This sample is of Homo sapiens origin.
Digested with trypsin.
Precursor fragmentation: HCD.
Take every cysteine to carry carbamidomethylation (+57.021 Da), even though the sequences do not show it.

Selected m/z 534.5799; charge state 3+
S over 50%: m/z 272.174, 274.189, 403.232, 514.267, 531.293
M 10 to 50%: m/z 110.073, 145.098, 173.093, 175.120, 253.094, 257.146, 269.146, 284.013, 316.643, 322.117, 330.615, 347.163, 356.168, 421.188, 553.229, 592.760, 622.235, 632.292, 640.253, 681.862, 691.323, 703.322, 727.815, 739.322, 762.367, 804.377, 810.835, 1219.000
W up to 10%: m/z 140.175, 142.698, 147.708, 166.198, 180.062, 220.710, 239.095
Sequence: NWHDSVTACQEVR
Confidence in the match: very strong
Modified residues: only the fixed ones; Chemical formula: C66H100N22O23S; Theoretical neutral mass: 1600.7052 Da; From protein: C-type lectin domain family 4 member M (CLEC4M, Q9H2X3); Position in protein: 288-300; Protein's organism: Homo sapiens; Observed mass: 1600.718 Da; Residues the ladder does not order: N1-S5
Fragment assignments: H immonium = 110.073, TA-CO internal = 145.098, TA internal = 173.093, y1 = 175.120, HD internal = 253.094, y4-H2O^2 = 257.146, y2 = 274.189, y3 = 403.232, y4-NH3 = 514.267, y4 = 531.293, b5-H2O = 622.235, b5 = 640.253, y5 = 691.323, b6 = 739.322, y6 = 762.367